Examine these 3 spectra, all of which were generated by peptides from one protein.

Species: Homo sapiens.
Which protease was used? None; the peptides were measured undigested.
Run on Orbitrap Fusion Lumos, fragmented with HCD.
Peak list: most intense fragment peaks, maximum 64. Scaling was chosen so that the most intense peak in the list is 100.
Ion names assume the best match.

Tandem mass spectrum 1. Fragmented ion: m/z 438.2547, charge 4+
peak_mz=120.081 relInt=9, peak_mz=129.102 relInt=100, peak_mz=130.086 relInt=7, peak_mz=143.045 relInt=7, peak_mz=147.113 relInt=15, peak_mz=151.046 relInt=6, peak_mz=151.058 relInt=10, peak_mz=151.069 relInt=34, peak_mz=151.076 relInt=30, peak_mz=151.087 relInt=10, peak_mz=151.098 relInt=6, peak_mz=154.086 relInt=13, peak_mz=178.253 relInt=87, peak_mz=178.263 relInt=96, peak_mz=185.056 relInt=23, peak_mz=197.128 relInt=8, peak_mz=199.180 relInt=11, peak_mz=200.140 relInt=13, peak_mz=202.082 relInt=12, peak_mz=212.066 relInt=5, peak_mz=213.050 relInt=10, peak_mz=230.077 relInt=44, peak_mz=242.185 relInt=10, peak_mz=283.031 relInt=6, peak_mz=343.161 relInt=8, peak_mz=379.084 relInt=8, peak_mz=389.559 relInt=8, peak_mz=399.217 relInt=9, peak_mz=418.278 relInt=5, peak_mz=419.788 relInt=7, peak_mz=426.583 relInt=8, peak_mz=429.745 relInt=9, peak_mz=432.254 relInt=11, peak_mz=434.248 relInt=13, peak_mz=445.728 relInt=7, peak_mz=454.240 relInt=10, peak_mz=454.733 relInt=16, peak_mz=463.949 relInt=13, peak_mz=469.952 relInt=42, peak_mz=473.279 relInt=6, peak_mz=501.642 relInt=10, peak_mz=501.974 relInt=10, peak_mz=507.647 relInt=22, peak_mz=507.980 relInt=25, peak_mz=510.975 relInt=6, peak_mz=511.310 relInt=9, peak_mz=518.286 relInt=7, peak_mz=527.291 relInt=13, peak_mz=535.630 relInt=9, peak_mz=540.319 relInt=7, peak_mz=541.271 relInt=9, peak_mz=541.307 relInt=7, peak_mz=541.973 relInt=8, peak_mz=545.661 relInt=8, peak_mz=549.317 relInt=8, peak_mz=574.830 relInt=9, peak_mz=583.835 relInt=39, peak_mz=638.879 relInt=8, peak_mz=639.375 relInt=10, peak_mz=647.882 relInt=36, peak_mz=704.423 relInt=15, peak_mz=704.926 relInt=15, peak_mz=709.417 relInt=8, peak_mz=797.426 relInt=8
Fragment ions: 129.102 [y1-H2O+], 130.086 [y1-NH3+], 147.113 [y1+], 202.082 [a2+], 212.066 [b2-H2O+], 213.050 [b2-NH3+], 230.077 [b2+], 343.161 [b3+], 389.559 [y10+++], 399.217 [y7++], 432.254 [y11+++], 454.240 [y8-H2O++], 454.733 [y8-NH3++], 469.952 [y12+++], 507.647 [y13+++], 507.980 [y13+++ isotope], 518.286 [y9-H2O++], 527.291 [y9++], 541.271 [y4+], 545.661 [y14+++], 574.830 [y10-H2O++], 583.835 [y10++], 638.879 [y11-H2O++], 639.375 [y11-H2O++ isotope], 647.882 [y11++], 704.423 [y12++], 704.926 [y12++ isotope], 797.426 [y7+]
Interpretation: DNILKIKQGAKEQHK (confidence 0.99)

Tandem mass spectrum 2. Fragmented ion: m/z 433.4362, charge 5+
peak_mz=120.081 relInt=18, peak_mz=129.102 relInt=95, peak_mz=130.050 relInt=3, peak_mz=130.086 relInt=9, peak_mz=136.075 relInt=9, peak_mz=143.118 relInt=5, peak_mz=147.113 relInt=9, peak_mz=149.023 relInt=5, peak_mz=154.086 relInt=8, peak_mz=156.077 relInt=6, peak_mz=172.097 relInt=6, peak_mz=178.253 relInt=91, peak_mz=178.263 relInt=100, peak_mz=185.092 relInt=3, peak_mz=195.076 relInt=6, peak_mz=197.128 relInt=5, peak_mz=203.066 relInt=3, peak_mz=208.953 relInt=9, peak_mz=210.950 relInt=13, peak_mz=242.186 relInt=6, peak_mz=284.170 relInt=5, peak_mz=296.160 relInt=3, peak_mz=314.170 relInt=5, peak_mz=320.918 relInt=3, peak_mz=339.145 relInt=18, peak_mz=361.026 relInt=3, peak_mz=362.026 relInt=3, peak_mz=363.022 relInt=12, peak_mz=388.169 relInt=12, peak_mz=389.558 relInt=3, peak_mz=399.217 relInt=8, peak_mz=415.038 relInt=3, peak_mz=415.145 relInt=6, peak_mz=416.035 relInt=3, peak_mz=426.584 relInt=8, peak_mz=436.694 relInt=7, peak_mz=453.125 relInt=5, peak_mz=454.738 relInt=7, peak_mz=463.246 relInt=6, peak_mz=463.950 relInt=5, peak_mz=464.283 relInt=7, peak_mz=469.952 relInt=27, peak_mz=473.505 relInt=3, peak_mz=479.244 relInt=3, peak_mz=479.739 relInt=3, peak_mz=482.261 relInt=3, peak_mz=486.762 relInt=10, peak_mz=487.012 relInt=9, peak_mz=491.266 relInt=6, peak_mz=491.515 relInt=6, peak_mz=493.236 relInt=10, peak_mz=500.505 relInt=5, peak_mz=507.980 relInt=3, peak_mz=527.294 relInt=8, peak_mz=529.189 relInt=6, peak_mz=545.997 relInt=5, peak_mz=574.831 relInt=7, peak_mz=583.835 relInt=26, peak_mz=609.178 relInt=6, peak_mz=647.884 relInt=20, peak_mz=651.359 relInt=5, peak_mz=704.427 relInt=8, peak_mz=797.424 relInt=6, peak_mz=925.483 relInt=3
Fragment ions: 129.102 [y1-H2O+], 130.086 [y1-NH3+], 147.113 [y1+], 195.076 [b2-NH3+], 284.170 [y2+], 389.558 [y10+++], 399.217 [y7++], 415.145 [internal PSDD], 463.246 [y8++], 469.952 [y12+++], 527.294 [y9++], 529.189 [b5+], 574.831 [y10-H2O++], 583.835 [y10++], 647.884 [y11++], 651.359 [y17+++], 704.427 [y12++], 797.424 [y7+], 925.483 [y8+]
Interpretation: NPSDDNILKIKQGAKEQHK (confidence 0.99)

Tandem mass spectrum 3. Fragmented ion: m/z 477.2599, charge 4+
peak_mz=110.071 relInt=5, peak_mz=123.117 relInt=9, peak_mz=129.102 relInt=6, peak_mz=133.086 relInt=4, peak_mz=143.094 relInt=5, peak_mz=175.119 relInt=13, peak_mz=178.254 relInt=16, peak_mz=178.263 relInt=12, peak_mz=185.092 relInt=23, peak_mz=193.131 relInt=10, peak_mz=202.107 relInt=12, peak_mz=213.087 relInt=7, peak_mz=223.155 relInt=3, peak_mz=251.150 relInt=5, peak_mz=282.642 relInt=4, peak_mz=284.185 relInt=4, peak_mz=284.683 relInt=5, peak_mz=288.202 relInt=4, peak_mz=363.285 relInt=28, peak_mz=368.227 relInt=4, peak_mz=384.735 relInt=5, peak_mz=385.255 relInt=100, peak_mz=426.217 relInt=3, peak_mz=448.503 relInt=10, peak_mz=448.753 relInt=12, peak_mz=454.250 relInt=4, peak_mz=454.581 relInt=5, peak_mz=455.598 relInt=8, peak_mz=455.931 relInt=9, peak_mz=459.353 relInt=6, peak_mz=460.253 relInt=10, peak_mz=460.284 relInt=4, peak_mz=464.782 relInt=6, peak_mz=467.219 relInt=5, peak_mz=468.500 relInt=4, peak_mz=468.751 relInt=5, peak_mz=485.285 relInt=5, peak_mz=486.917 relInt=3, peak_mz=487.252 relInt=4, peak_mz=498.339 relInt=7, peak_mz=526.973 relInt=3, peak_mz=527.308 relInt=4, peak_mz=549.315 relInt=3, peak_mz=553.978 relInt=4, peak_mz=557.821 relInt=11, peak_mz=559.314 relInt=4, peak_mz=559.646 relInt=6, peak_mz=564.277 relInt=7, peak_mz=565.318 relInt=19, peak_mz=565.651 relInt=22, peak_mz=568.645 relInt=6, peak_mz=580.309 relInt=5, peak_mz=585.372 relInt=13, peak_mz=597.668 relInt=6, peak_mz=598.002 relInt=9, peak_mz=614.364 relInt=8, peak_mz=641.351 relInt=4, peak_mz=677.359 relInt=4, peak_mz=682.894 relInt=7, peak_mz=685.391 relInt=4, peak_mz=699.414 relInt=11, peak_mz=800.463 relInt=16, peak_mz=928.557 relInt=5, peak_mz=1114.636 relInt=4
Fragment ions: 110.071 [H immonium], 175.119 [y1+], 185.092 [a2+], 193.131 [y3++], 213.087 [b2+], 223.155 [internal LH-CO], 251.150 [internal LH], 284.185 [y5-H2O++], 288.202 [y2+], 368.227 [y3-NH3+], 385.255 [y3+], 448.503 [y15++++], 448.753 [y15++++ isotope], 455.598 [y11+++], 455.931 [y11+++ isotope], 464.782 [y8++], 498.339 [y4+], 526.973 [y13+++], 527.308 [y13+++ isotope], 557.821 [y9++], 564.277 [internal PDTLH], 565.318 [y14+++], 565.651 [y14+++ isotope], 585.372 [y5+], 597.668 [y15+++], 598.002 [y15+++ isotope], 614.364 [y10++], 677.359 [internal PDTLHI], 682.894 [y11++], 699.414 [y6+], 800.463 [y7+], 928.557 [y8+], 1114.636 [y9+]
Interpretation: DPDTLHIWKTNSLPLR (confidence 0.99)

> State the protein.
Plexin-D1 (PLXND1, Q9Y4D7).